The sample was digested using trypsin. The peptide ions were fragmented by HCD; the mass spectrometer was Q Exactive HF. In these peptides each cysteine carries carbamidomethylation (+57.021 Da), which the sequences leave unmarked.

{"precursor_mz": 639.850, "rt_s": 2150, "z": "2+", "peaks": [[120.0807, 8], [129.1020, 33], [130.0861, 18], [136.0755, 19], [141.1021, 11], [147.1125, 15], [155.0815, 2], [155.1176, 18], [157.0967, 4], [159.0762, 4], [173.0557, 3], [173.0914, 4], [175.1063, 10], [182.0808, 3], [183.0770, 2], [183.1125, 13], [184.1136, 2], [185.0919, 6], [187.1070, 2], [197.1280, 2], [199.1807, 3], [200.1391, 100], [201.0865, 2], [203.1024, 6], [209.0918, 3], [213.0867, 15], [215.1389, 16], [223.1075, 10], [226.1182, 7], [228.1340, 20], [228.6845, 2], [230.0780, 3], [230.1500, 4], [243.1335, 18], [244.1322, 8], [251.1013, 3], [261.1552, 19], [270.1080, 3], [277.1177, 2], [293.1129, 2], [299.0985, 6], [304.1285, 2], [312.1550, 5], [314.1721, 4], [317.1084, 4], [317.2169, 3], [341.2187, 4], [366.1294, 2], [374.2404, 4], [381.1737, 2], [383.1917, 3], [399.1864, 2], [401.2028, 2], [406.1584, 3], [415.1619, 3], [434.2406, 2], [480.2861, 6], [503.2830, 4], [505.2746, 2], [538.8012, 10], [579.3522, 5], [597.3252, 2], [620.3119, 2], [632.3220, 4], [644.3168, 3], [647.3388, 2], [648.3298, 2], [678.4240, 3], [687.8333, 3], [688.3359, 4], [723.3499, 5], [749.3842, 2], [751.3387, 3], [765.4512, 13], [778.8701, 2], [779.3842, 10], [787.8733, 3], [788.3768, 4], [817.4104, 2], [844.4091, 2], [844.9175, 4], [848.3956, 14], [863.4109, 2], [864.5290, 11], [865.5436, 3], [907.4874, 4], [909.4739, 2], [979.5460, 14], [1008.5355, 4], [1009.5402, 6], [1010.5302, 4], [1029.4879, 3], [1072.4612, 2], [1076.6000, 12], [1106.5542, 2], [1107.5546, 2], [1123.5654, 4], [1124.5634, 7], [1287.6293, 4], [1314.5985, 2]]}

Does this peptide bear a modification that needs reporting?
Modifications to report: none.

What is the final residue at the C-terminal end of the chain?
Lysine (K).

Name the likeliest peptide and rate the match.
- TTPDVSVVYGLK - 99%

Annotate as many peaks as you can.
129.1020 y1-H2O; 130.0861 y1-NH3; 136.0755 imm Y; 147.1125 y1; 175.1063 a2; 185.0919 b2-H2O; 203.1024 b2; 312.1550 internal PDV; 317.2169 y3; 399.1864 internal PDVS; 401.2028 internal DVSV; 480.2861 y4; 538.8012 y10^2; 579.3522 y5; 597.3252 internal PDVSVV; 678.4240 y6; 765.4512 y7; 864.5290 y8; 979.5460 y9; 1076.6000 y10
Probably mixed in: NILEASYDTKFEEINK (3+), giving 228.1340 b2; 261.1552 y2; 341.2187 b3; 374.2404 y3; 503.2830 y4; 632.3220 y5; 907.4874 y7; 1008.5355 y8; 1123.5654 y9